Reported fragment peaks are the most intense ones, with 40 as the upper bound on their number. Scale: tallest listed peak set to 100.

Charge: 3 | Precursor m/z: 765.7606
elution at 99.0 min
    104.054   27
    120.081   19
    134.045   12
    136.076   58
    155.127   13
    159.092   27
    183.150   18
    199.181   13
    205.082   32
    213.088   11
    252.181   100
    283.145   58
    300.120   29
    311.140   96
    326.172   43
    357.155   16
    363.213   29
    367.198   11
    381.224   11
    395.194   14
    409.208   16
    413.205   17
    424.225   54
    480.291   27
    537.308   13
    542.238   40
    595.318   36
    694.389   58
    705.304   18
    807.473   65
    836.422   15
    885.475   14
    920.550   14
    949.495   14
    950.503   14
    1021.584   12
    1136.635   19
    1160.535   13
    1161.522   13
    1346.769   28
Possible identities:
- YFILPDSLPLDTLLVDVEPK[Label:13C(6)15N(2)] [secure]
Monoisotopic mass: 2294.2541 Da; Matched intensity: 72%; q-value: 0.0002; Taxon: Homo sapiens
Peak labels: Imm-F 120.081 | Imm-Y 136.076 | y1 155.127 | int. PD 213.088 | y2 252.181 | a2 283.145 | int. PDS 300.120 | b2 311.140 | int. LPD 326.172 | y3-H2O 363.213 | y3 381.224 | int. LPDS 413.205 | b3 424.225 | y4 480.291 | b4 537.308 | y5 595.318 | y6 694.389 | y7 807.473 | b7 836.422 | y8 920.550 | y10 1136.635 | y12 1346.769

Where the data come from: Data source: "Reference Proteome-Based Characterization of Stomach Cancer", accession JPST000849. The sample was taken from Homo sapiens. Digest: trypsin. Spectra were recorded on Q Exactive using HCD fragmentation.